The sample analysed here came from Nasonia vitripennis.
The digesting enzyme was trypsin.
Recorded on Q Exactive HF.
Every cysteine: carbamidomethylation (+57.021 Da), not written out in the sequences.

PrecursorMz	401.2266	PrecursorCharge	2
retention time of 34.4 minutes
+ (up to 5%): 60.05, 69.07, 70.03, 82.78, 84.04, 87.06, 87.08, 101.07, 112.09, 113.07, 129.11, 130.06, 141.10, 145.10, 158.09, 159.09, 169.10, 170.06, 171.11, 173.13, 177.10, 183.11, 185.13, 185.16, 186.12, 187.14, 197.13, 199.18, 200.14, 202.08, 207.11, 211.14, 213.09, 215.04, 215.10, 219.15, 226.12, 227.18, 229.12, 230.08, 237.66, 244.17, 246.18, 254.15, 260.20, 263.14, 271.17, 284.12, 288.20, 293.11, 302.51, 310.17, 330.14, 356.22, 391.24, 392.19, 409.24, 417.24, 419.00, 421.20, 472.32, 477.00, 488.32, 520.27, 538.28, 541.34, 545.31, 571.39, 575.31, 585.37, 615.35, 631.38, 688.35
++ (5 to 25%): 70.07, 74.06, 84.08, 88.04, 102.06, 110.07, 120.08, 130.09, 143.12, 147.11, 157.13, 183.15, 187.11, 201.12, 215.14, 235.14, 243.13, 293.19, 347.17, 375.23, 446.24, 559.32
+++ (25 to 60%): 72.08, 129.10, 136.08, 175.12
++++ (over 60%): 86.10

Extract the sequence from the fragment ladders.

The precursor ion (m/z 401.2266, charge 2+) has a neutral mass of 800.439 Da.

The y ions, taken from the C-terminus, build up from water plus a proton (19.018):
y1 175.12: +156.10 = R
y3 347.17: +172.05 = tentatively D + G, order unknown
y4 446.24: +99.07 = V
y5 559.32: +113.08 = L/I
y6 688.35: +129.03 = E
Beyond the last y ion, up to the whole peptide (MH+): 113.10 = L/I

b series read N-terminus first; origin at a proton (1.007):
b2 243.13: +242.12 = tentatively E + L/I, or K + N, order unknown
b3 356.22: +113.09 = L/I

Sequence with mass gaps: LELV[gap 172.05]R. L is written for L/I.

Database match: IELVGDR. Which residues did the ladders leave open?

172.05 = GD (calculated 172.048)
Its calculated mass is 800.439 Da, and the precursor gives 800.439.

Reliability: highly likely
Not ruled out: LELVGDR (less likely)
Fragment assignments for the leading candidate:
86.10  Imm-L/I
72.08  Imm-V
175.12  y1
215.14  a2
559.32  y5
243.13  b2
446.24  y4
347.17  y3
88.04  Imm-D
102.06  Imm-E
688.35  y6
84.04  Imm-E-H2O
158.09  y1-NH3
112.09  Imm-R-NH3
330.14  y3-NH3
129.11  Imm-R
356.22  b3